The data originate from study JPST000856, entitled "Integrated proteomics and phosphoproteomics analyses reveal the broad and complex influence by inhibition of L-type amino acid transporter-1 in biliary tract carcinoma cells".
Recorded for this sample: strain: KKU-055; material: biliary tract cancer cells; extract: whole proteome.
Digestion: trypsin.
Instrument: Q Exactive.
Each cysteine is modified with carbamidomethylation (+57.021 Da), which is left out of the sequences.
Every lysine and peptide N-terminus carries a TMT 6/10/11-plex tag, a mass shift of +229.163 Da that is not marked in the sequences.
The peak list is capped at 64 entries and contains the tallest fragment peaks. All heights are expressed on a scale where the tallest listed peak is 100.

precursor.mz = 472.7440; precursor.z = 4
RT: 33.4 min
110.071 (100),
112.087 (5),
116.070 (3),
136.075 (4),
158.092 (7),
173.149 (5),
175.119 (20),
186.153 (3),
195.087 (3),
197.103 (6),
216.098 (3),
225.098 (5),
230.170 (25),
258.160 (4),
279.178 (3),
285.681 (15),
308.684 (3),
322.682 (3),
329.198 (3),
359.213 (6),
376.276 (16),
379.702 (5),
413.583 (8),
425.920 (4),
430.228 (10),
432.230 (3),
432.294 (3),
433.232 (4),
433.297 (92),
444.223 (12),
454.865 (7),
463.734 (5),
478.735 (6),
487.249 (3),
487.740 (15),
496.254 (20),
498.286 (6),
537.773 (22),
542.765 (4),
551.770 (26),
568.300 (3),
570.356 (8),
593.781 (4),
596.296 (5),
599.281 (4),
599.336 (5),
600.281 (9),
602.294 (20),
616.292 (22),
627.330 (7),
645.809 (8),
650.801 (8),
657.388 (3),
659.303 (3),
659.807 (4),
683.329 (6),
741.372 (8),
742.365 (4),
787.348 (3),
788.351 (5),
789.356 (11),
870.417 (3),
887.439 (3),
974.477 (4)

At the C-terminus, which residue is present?
It is lysine (K).

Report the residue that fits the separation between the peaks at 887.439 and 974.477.
Taking the difference yields 87.038, in agreement with serine (S), residue mass 87.032.

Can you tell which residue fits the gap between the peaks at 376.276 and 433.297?
The spacing comes out at 57.021. That corresponds to glycine (G), residue mass 57.021.

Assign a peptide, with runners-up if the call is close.
- ERENESQESHGK - 0.99

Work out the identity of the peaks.
y1 at 376.276 | y2 at 433.297 | y3 at 570.356 | y3^2+ at 285.681 | y4 at 657.388 | y4^2+ at 329.198 | b1 at 359.213 | b2^2+ at 258.160 | b3^2+ at 322.682 | b4^2+ at 379.702 | b5 at 887.439 | b5^2+ at 444.223 | b6 at 974.477 | b6^2+ at 487.740 | b7^2+ at 551.770 | b8^2+ at 616.292 | b9^2+ at 659.807 | b2-17 at 498.286 | b3-17 at 627.330 | b4-17 at 741.372 | b5-17 at 870.417 | b6-18^2+ at 478.735 | b7-18^2+ at 542.765 | b9-18^2+ at 650.801 | int. HG at 195.087 | int. SH-28 at 197.103 | int. SQ at 216.098 | int. SH at 225.098 | H immonium at 110.071 | R-17 immonium at 112.087 | cleaved tag at 230.170